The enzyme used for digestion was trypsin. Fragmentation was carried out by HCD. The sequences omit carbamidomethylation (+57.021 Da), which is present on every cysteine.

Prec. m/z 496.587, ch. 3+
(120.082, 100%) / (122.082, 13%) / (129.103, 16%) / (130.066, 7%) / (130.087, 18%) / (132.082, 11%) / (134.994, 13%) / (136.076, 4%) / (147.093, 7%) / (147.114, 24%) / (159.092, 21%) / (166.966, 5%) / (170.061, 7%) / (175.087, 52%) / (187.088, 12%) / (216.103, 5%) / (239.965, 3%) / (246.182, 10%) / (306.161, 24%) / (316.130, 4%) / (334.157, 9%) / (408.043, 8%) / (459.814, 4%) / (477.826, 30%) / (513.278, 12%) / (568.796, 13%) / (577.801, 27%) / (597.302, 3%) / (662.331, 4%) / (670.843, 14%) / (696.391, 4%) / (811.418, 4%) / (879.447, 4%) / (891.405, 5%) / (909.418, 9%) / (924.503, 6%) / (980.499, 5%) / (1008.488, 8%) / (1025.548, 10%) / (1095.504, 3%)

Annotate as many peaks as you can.
120.082: immonium F, 129.103: y1-H2O, 130.087: y1-NH3, 136.076: immonium Y, 147.114: y1, 159.092: immonium W, 246.182: y2, 306.161: a2, 316.130: internal WE, 334.157: b2, 513.278: y8^2+, 568.796: y9-H2O^2+, 577.801: y9^2+, 662.331: y10-NH3^2+, 670.843: y10^2+, 696.391: y5, 811.418: y6, 924.503: y7, 1025.548: y8

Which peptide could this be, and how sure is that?
FWETLDRYMVK
Conf.: 99%

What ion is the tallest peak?
m/z 120.082, ion immonium F, the immonium ion of phenylalanine.

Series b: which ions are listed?
b2.

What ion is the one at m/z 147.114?
Ion: y1. m/z: 147.114. Corresponds to the last residue (K), charge 1+.

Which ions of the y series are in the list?
y1, y2, y5, y6, y7, y8, y9 and y10.